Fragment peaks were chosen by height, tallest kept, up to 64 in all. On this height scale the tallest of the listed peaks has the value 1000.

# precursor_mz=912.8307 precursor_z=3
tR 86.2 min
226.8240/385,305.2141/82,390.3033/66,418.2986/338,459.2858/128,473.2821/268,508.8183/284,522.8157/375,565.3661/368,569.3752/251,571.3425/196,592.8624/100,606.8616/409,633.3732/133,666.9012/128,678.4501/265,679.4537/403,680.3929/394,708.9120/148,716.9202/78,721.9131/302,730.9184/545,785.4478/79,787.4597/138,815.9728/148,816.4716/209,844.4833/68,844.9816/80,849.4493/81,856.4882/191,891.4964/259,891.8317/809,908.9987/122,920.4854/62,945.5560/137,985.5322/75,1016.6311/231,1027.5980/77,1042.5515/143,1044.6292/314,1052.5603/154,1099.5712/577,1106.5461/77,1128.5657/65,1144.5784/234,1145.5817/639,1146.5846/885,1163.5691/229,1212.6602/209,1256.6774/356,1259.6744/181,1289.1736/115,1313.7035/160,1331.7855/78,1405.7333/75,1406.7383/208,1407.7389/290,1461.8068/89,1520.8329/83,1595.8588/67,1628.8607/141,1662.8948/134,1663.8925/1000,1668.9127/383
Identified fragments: 633.37 = y5 | 849.45 = y7 +TD | 920.49 = y8 +A | 1106.55 = y10 +GE | 1163.57 = y11 +G | 418.30 = b1 +[TMTpro]-L | 945.56 = b5 | 473.28 = b5^2 | 1044.63 = b6 +V | 522.82 = b6^2 | 571.34 = b7^2 +P | 606.86 = b8^2 +A | 680.39 = b9^2 +F | 730.92 = b10^2 +T | 787.46 = b11^2 +L | 815.97 = b12^2 +G | 844.48 = b13^2 +G | 909.00 = b14^2 +E | 1052.56 = b17^2 +ATD | 569.38 = y5-CH4SO | 785.45 = y7-CH4SO | 856.49 = y8-CH4SO | 985.53 = y9-CH4SO | 1042.55 = y10-CH4SO | 1099.57 = y11-CH4SO | 1212.66 = y12-CH4SO | 1313.70 = y13-CH4SO | 1628.86 = y16-CH4SO | 1027.60 = b6-NH3 | 721.91 = b10-H2O^2 | 390.30 = a1 | 1016.63 = a6 | 891.50 = p-CH4SO^3 | 305.21 = whole tag | 816.47 = b12^2 M+1 | 844.98 = b13^2 M+1
Match: [TMTpro]-LRGWQVPAFTLGGEATDIVVM[Oxidation]R [confident]
PTMs: a TMTpro tag on the N-terminus and oxidation on M21; Calculated mass: 2735.4753 Da; Explained intensity: 48%

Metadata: The digestion used trypsin. Data acquired on Orbitrap Fusion Lumos.